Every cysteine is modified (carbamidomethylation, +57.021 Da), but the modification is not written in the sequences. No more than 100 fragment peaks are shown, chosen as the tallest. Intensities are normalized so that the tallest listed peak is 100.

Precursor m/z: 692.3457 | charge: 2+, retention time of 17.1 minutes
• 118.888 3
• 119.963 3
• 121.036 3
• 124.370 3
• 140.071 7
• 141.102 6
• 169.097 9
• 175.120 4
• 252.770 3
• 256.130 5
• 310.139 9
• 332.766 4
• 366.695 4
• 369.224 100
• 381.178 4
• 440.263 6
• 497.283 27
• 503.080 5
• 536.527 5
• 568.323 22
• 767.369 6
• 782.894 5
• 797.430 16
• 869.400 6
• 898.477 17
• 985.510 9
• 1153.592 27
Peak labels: 141.102: int PA-28 | 169.097: int PA | 175.120: y1 | 256.130: int PAS | 310.139: b3-18 | 369.224: y3 | 381.178: b4-18 | 440.263: y4 | 497.283: y5 | 568.323: y6 | 797.430: y8 | 869.400: b9-18 | 898.477: y9 | 985.510: y10 | 1153.592: y12
Sequence: Q[+0.9840]TPASTTQAGAPPR
Est. probability: 99%
Could also be: none close
Explained intensity: 84%
Backbone bonds with an ion: 9 of 13
Taxon: Homo sapiens
Observed mass: 1382.677 Da
Residues the ladder does not order: Q1-T2, P3-A4, T7-Q8

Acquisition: Origin (species): Homo sapiens. The method of fragmentation was HCD.